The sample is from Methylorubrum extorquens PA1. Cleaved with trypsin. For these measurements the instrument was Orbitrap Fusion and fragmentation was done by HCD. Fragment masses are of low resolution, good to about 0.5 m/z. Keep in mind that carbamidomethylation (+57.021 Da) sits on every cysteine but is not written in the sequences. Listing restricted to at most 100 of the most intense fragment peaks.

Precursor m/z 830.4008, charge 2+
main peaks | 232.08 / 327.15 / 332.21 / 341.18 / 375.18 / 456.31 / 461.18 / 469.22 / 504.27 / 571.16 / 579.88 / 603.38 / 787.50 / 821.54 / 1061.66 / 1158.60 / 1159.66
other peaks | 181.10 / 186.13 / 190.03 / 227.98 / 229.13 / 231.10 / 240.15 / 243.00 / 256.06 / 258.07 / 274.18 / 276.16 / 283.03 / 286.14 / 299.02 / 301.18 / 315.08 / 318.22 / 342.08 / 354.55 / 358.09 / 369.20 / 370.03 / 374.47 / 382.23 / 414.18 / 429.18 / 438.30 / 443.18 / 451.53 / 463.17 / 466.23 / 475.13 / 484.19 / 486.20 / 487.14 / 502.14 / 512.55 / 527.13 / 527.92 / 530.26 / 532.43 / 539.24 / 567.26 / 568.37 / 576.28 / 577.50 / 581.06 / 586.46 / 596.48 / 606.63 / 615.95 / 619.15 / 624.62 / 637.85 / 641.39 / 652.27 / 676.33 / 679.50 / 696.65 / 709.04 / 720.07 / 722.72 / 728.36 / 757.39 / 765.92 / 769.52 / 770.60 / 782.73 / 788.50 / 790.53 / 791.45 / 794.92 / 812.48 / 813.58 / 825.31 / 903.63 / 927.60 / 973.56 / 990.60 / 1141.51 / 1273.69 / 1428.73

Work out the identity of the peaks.
232.08 (y2 +GR), 475.13 (y4 +KD), 532.43 (y5 +G), 619.15 (y6 +S), 676.33 (y7 +G), 790.53 (y8 +N), 990.60 (y10 +SL), 1061.66 (y11 +A), 1158.60 (y12 +P), 579.88 (y12++), 1273.69 (y13 +D), 765.92 (y16++ +SGI), 274.18 (b3 +ESG), 502.14 (b5 +ID), 757.39 (b8 +PAS), 1428.73 (b15), 973.56 (y10-NH3), 1141.51 (y12-NH3), 256.06 (b3-H2O), 369.20 (b4-H2O), 484.19 (b5-H2O), 652.27 (b7-H2O), 571.16 (a6 or y12-H2O++), 821.54 (p-H2O++), 791.45 (y8 isotope), 1159.66 (y12 isotope)

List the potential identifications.
ESGIDPASLNGSGKDGR
Match confidence: 0.99
Also possible: nothing close

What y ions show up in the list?
y2, y4, y5, y6, y7, y8, y10, y11, y12, y13 and y16.

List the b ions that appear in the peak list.
b3, b5, b8 and b15.

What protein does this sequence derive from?
Dihydrolipoyllysine-residue succinyltransferase component of 2-oxoglutarate dehydrogenase complex (odhB, A0AAX3WJI1), residues 154 to 170 (not unique: other genes encoding it, 2).